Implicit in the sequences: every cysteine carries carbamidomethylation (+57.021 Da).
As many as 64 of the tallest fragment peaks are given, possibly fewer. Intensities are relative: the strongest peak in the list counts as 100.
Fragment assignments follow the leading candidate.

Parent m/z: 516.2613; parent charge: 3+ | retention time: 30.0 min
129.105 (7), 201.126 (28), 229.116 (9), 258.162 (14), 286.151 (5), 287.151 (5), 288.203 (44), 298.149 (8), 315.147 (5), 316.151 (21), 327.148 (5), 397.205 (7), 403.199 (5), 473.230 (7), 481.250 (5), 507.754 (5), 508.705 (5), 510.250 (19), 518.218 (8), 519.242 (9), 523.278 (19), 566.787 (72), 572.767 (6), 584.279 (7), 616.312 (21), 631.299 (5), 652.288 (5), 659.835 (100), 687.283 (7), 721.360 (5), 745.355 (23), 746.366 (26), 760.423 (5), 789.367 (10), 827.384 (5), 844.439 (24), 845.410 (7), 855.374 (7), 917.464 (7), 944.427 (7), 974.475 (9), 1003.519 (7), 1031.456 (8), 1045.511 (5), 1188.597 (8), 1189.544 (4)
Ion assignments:
288.203,y2
789.367,y6
917.464,y7
974.475,y8
1045.511,y9
566.787,y10(2+)
616.312,y11(2+)
659.835,y12(2+)
229.116,b2
316.151,b3
572.767,b11(2+)
397.205,b4-H2O
201.126,a2
510.250,precursor-H2O(3+)
Ranked matches:
1. DLSVSAGKEEQDIR 0.99
Modifications: none
Calculated mass: 1545.7635 Da
Matched intensity: 57%
Bond coverage: 9 of 13
Organism: Mus musculus
Measured neutral mass: 1545.762 Da
Stretches of unproven order: D1-L2, E9-Q11, I13-R14

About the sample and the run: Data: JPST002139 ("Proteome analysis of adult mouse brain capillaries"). The biological material was derived from Mus musculus. The sample: time: adult. Digest: trypsin. Measured on TripleTOF 5600.